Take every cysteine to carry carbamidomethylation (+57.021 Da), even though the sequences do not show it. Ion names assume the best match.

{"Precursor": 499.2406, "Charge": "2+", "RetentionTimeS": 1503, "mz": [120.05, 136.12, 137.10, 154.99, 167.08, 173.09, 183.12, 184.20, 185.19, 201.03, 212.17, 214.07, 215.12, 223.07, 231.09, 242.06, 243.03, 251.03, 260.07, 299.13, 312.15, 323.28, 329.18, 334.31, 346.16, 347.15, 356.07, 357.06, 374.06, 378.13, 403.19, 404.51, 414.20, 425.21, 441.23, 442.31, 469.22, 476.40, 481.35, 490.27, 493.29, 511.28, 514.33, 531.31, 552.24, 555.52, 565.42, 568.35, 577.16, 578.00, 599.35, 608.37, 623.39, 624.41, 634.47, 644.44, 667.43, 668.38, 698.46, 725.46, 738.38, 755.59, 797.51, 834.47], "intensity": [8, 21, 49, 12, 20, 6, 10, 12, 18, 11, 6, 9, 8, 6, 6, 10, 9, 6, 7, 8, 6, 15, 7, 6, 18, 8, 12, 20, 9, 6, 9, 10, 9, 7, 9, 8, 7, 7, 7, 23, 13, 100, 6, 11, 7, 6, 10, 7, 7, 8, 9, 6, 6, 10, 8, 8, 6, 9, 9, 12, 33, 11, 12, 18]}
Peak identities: 167.08: y1-H2O+, 185.19: y1+, 242.06: b2-H2O+, 260.07: b2+, 346.16: a3+, 357.06: b3-NH3+ or y3+, 374.06: b3+, 414.20: y4+, 469.22: b4-H2O+, 490.27: prec-H2O++, 493.29: y5-H2O+, 511.28: y5+, 623.39: b6-H2O+, 624.41: y6+, 698.46: b7+, 738.38: y7+
Best candidate: QMNIPGGDR[Label:13C(6)15N(4)] (confident, 99%)
Mods: a heavy SILAC label on R9 | Theoretical neutral mass: 996.4686 Da | Share of listed intensity explained: 40% | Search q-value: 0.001 | Species: Homo sapiens

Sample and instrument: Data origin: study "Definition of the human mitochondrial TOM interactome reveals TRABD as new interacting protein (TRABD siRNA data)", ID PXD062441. The biological source of the sample is Homo sapiens. The sample: strain: HEK293 Flp-In T-REx; material: whole cell lysate; medium: SILAC DMEM high glucose with 10% dialyzed FBS; time: 72 h after siRNA transfection; silac mix: TRABD siRNA versus non-targeting siRNA. Enzymatic digestion was performed using trypsin. Setup: Orbitrap Ascend, HCD. Low-resolution MS/MS; allow 0.5 m/z on fragment masses.